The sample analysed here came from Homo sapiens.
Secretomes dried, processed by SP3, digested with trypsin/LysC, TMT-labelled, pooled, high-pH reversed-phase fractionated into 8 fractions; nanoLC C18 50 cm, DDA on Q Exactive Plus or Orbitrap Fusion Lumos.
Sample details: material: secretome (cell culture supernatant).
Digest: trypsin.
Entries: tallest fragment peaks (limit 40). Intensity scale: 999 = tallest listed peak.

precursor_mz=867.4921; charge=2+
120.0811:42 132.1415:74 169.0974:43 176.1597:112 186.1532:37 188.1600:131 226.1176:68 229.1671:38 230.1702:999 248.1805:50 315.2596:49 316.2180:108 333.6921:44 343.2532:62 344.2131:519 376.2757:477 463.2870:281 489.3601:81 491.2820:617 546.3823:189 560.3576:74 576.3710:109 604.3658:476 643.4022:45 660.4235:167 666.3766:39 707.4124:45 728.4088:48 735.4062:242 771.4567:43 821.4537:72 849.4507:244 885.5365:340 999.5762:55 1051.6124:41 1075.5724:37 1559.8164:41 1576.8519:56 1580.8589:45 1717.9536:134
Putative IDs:
1. [+229.1629]-NFLMNPQNGLK[+229.1629] (almost certain)
Formula: C72[13C]8H130N18[15N]2O20S; Precursor error: -0.2 ppm; Matched intensity: 82%; Bond coverage: 9 of 10; Source protein: Ubiquitin-like domain-containing CTD phosphatase 1 (UBLCP1, Q8WVY7); Residues: 257-267; Taxon: Homo sapiens; Observed mass: 1732.970 Da; Order taken from the database: P6-Q7
Peaks accounted for: y1 376.2757 | y2 489.3601 | y3 546.3823 | y4 660.4235 | y6 885.5365 | y7 999.5762 | b1 344.2131 | b2 491.2820 | b3 604.3658 | b4 735.4062 | b5 849.4507 | y4-NH3 643.4022 | y5-NH3 771.4567 | a1 316.2180 | a2 463.2870 | a3 576.3710 | a4 707.4124 | a5 821.4537 | int(PQ) 226.1176 | imm. F 120.0811 | intact tag 230.1702